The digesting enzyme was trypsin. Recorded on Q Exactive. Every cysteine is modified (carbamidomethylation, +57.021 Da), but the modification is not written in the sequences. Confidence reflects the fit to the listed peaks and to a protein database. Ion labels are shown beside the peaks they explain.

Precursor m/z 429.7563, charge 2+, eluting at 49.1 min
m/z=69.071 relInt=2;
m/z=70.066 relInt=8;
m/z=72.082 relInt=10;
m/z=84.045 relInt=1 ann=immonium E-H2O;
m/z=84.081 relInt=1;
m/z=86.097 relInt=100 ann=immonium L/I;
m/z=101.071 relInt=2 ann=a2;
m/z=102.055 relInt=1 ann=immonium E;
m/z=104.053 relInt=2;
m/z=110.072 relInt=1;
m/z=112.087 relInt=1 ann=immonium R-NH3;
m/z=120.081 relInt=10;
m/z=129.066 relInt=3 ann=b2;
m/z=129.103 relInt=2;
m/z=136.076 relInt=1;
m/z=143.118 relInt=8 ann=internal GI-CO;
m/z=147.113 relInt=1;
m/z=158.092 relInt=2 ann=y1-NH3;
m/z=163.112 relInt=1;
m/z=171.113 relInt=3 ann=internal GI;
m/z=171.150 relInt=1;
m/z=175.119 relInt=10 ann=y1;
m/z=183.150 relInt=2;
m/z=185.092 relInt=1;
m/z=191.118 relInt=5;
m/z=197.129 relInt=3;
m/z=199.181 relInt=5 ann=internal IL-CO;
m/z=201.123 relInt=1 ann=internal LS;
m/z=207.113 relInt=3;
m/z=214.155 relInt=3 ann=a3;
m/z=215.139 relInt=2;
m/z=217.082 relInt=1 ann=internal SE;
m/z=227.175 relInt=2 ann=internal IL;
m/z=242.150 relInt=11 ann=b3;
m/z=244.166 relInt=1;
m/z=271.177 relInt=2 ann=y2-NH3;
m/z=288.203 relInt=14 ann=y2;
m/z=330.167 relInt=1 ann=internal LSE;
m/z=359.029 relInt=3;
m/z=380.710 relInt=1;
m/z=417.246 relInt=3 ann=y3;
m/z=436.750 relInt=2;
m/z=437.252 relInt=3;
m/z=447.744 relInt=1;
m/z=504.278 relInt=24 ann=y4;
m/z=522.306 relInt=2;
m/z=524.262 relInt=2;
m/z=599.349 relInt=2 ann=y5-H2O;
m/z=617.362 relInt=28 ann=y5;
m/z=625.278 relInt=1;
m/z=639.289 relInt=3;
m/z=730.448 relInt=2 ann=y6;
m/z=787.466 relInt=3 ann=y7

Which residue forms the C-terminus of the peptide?
Residue: arginine (R).

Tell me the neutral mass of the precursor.
857.498 Da [(m/z − 1.00728) × 2].

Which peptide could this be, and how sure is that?
AGILSEIR
Match probability: 0.99

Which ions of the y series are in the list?
y1, y2, y3, y4, y5, y6 and y7.

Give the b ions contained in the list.
b2 and b3.